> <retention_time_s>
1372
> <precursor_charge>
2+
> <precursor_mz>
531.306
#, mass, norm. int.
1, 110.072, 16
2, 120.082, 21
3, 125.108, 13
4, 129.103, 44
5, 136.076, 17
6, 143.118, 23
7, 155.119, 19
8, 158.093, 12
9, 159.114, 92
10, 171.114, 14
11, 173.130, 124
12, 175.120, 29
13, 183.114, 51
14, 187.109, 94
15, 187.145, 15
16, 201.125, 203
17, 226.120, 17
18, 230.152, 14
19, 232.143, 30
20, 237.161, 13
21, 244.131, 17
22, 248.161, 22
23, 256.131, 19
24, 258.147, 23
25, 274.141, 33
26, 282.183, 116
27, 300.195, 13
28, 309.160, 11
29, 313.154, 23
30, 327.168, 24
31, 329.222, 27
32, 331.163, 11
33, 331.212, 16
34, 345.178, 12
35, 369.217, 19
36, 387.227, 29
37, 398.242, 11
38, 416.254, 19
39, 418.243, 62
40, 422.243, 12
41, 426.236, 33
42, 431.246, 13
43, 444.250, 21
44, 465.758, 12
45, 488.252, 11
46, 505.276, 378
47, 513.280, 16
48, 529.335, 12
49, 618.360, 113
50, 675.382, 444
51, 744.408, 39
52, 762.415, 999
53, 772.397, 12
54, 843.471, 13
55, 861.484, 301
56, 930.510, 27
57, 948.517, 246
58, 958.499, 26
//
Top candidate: LSVSGISSVGR
Conf.: secure
Modified residues: none
Molecular formula: C44H80N14O16
Theoretical neutral mass: 1060.5877 Da
Backbone bonds with an ion: 10 of 10
Protein match: DNA gyrase subunit A (gyrA, A0A4P6HF42)
Stretches of unproven order: none
Peak labels: 143.12 (int GI-CO), 158.09 (y1-NH3), 159.11 (int SV-CO), 171.11 (int GI), 173.13 (a2), 175.12 (y1), 183.11 (b2-H2O), 187.11 (int SV), 201.13 (b2), 226.12 (int VSG-H2O), 232.14 (y2), 244.13 (int VSG), 256.13 (int SVS-H2O), 258.15 (int SGI), 274.14 (int SVS), 282.18 (b3-H2O), 300.20 (b3), 331.16 (int SVSG), 331.21 (y3), 345.18 (int SGIS), 369.22 (b4-H2O), 387.23 (b4), 416.25 (a5), 418.24 (y4), 422.24 (y9-H2O++), 426.24 (b5-H2O), 431.25 (y9++), 444.25 (b5), 465.76 (y10-H2O++), 488.25 (y5-NH3), 505.28 (y5), 618.36 (y6), 675.38 (y7), 744.41 (y8-H2O), 762.42 (y8), 843.47 (y9-H2O), 861.48 (y9), 930.51 (y10-H2O), 948.52 (y10)

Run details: Experimental condition: material: cells; genotype: wild type; treatment: electron donor: methanol; dose: 20 mM; medium: sulfate basal medium with cobalt and vitamin B12; time: mid-exponential phase. The peptides come from proteins digested with trypsin. The fragmentation method was HCD, and the measurements were made on Orbitrap Exploris 480.